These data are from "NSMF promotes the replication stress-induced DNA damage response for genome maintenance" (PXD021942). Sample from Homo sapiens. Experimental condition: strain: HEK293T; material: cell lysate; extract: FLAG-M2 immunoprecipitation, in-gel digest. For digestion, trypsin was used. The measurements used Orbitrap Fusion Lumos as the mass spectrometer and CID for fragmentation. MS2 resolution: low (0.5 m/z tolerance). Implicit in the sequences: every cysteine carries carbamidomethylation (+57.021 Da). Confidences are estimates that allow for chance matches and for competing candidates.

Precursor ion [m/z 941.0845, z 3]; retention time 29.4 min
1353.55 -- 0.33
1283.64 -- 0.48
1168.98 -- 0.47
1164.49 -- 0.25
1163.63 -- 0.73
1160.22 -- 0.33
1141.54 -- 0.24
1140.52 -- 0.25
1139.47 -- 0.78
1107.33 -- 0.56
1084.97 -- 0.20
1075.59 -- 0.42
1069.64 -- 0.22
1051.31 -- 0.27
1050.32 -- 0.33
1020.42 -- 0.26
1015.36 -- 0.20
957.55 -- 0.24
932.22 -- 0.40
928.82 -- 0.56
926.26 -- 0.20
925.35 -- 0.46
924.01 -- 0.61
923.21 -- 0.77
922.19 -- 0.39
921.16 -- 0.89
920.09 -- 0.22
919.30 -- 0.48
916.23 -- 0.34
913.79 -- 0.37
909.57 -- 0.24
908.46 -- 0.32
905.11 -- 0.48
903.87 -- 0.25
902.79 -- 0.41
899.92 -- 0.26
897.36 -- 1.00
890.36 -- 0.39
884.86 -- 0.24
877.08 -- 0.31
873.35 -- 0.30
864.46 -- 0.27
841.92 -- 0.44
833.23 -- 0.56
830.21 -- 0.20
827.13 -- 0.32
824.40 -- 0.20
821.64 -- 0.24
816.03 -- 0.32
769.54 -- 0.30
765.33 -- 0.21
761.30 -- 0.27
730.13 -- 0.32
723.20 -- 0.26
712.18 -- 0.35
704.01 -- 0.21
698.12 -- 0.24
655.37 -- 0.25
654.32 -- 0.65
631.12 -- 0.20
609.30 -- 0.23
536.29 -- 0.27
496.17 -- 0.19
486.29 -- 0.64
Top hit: N[+0.9840]GADHLLADAYSGHDGSPEMQPAPQNK (highly likely)
Calculated mass: 2820.2409 Da
Error: -3.3 ppm
Intensity explained: 36%
Backbone bonds with an ion: 13 of 26
From protein: NMDA receptor synaptonuclear signaling and neuronal migration factor (NSMF, Q6X4W1)
Protein positions: 42-68
Neutral mass: 2820.232 Da
Order not fixed by the main ion series: G2-H5, A10-H14, G16-S17, E19-M20, P22-A23, P24-K27
Labelled peaks: 486.29 = y4, 496.17 = b5, 609.30 = b6, 654.32 = y6, 655.37 = y6 M+1, 712.18 = b14++, 765.33 = y7-NH3 or a8, 841.92 = b17++, 890.36 = b18++, 908.46 = b9, 909.57 = b9 M+1, 957.55 = y18++, 1015.36 = y19++, 1020.42 = b20++, 1050.32 = y20++, 1107.33 = y21++, 1139.47 = y10, 1140.52 = y10 M+1, 1163.63 = y22++, 1168.98 = b23++, 1283.64 = y12, 1353.55 = y26++